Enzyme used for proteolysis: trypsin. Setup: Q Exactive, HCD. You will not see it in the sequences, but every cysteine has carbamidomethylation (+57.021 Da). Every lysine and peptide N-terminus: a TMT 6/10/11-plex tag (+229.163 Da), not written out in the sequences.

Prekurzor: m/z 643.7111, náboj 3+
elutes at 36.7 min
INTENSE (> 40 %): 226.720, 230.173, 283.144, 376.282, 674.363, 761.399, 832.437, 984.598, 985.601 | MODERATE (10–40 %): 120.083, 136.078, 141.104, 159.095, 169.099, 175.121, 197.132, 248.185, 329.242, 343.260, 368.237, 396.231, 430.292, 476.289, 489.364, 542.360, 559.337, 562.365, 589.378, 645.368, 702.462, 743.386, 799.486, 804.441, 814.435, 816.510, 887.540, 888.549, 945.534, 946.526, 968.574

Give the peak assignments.
ion	m/z
y1	175.121
y4	476.289
y5	589.378
y6	702.462
y7	816.510
y8	887.540
y9	984.598
b1	329.242
b2	430.292
b3	559.337
b4	674.363
b5	761.399
b6	832.437
y7-17	799.486
b5-18	743.386
a6	804.441
int PA-28	141.104
int PA	169.099
int PAN	283.144
int LPAN	396.231
intact tag	230.173
y8+i	888.549
y9+i	985.601

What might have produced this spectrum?
VTEDSALPANLLTTVR
Posterior probability: 0.99